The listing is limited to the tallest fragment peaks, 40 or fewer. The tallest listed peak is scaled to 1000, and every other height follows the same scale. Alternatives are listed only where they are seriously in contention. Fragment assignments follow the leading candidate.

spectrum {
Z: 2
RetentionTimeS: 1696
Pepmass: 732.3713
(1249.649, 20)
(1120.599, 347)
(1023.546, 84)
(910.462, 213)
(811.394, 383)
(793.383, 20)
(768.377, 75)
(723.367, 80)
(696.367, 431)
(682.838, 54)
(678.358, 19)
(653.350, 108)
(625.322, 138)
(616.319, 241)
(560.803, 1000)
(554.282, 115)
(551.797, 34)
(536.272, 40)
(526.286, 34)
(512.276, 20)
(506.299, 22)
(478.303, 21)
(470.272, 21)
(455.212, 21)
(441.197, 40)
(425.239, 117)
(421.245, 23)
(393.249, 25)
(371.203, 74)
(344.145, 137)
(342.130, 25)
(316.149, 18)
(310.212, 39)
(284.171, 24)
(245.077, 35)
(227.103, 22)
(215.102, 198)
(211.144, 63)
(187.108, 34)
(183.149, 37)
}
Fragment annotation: 183.149 internal-PL-28 | 187.108 a2 | 211.144 internal-PL | 215.102 b2 | 227.103 internal-EP | 245.077 internal-DE | 284.171 y2 | 310.212 internal-PLV | 316.149 a3 | 342.130 internal-DEP | 344.145 b3 | 371.203 y3 | 425.239 internal-PLVD | 441.197 b4 | 455.212 internal-DEPL | 470.272 y4 | 512.276 y9(2+) | 526.286 a5 | 536.272 b5-18 | 551.797 y10-18(2+) | 554.282 b5 | 560.803 y10(2+) | 616.319 y11-18(2+) | 625.322 y11(2+) | 653.350 b6 | 678.358 y6-18 | 682.838 y12(2+) | 696.367 y6 | 723.367 p-18(2+) | 768.377 b7 | 793.383 y7-18 | 811.394 y7 | 910.462 y8 | 1023.546 y9 | 1120.599 y10 | 1249.649 y11
Top hit: VDEPLVDPEVSHK
P(correct): 0.99
Modifications: none; Elemental formula: C64H102N16O23; Precursor mass error: -1.6 ppm; Measured neutral mass: 1462.728 Da; Stretches of unproven order: P8-E9, H12-K13

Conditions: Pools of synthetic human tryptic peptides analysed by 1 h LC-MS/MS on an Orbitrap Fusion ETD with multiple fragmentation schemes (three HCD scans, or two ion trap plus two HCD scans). These are HCD spectra. Sample: chemically synthesised peptides.